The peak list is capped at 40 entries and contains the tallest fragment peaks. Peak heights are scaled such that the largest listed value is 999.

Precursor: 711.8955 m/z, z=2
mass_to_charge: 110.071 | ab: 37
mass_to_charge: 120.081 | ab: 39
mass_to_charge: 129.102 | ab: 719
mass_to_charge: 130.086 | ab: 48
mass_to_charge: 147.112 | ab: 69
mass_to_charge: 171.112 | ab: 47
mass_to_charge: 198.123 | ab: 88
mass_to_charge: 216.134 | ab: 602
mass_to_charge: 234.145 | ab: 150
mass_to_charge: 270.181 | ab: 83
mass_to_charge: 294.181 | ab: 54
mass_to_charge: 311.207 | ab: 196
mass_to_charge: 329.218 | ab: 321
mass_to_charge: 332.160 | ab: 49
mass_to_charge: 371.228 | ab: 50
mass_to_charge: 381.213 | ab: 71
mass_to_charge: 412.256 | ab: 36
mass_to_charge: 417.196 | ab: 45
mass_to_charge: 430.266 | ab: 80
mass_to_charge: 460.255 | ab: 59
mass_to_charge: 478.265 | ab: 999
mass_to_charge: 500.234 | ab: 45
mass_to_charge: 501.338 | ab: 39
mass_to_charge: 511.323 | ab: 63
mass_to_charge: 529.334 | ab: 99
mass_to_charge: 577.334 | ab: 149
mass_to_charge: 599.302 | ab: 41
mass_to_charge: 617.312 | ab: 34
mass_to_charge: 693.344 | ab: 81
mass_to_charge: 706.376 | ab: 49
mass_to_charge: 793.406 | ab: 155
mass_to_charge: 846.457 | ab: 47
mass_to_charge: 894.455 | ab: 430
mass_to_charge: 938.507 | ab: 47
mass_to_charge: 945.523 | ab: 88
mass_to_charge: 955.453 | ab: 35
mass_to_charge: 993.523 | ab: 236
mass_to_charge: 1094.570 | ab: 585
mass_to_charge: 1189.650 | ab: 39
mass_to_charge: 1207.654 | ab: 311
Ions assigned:
147.112  y1
234.145  y2
381.213  y3
478.265  y4
577.334  y5
706.376  y6
793.406  y7
894.455  y8
993.523  y9
1094.570  y10
1207.654  y11
216.134  b2
329.218  b3
430.266  b4
529.334  b5
846.457  b8
945.523  b9
1189.650  b11
129.102  y1-H2O
130.086  y1-NH3
460.255  y4-H2O
198.123  b2-H2O
311.207  b3-H2O
412.256  b4-H2O
511.323  b5-H2O
501.338  a5
332.160  internal-PFS
417.196  internal-VTSE
120.081  immonium F
Putative peptide: SKITVTSEVPFSK (99%)
Modifications: none; Precursor error: -0.1 ppm; Matched intensity: 91%; Protein: Large ribosomal subunit protein eL22 (RPL22, P35268); Position in protein: 68-80; Taxon: Homo sapiens; Order not shown by the fragments: S1-K2

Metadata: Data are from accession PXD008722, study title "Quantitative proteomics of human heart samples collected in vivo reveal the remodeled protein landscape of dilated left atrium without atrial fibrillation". The biological material was derived from Homo sapiens. Protein digestion was performed with trypsin. For these measurements the instrument was Q Exactive and fragmentation was done by HCD.